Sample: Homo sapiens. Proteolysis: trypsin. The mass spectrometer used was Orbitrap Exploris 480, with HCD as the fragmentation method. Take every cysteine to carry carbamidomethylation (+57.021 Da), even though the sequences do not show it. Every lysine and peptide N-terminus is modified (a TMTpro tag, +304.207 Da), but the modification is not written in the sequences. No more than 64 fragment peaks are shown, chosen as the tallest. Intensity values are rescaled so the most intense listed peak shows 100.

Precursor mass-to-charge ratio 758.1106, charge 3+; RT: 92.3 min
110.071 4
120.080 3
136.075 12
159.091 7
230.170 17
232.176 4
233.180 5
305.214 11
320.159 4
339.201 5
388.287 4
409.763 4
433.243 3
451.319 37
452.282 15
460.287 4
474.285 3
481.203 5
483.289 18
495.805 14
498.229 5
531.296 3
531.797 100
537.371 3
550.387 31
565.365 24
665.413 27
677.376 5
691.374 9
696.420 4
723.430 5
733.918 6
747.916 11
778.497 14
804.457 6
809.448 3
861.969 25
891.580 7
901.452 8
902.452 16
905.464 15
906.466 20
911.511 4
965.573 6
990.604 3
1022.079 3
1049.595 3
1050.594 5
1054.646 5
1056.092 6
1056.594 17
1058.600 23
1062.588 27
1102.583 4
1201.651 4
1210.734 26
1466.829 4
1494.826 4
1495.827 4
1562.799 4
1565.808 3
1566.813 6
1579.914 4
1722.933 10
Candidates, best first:
#1 FIPREN[+0.9840]GVYLIDVK 0.99
Chemical formula: C94[13C]14H172N20[15N]4O28
Mass error: -1.1 ppm
Share of listed intensity explained: 64%
Bond coverage: 11 of 13
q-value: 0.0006
Protein match: Filamin-A (FLNA, P21333)
Protein's organism: Homo sapiens
Precursor neutral mass: 2271.310 Da
Residues the ladder does not order: P3-R4, G7-V8
Fragment ions: [(451.319, "y1 +K"), (550.387, "y2 +V"), (665.413, "y3 +D"), (778.497, "y4 +I"), (891.580, "y5 +L"), (1054.646, "y6 +Y"), (1210.734, "y8 +GV"), (452.282, "b1 +F"), (565.365, "b2 +I"), (409.763, "b4²⁺ +PR"), (474.285, "b5²⁺ +E"), (1062.588, "b6 +N[+0.9840]"), (531.797, "b6²⁺"), (691.374, "b9²⁺ +GVY"), (1494.826, "b10 +L"), (747.916, "b10²⁺"), (804.457, "b11²⁺ +I"), (1722.933, "b12 +D"), (861.969, "b12²⁺"), (911.511, "b13²⁺ +V"), (1102.583, "b7-NH3"), (1201.651, "b8-NH3"), (537.371, "a2"), (1466.829, "a10"), (320.159, "int GVY"), (433.243, "int GVYL"), (498.229, "int PREN[+0.9840]"), (120.080, "Imm-F"), (136.075, "Imm-Y"), (305.214, "whole tag"), (1495.827, "b10 13C")]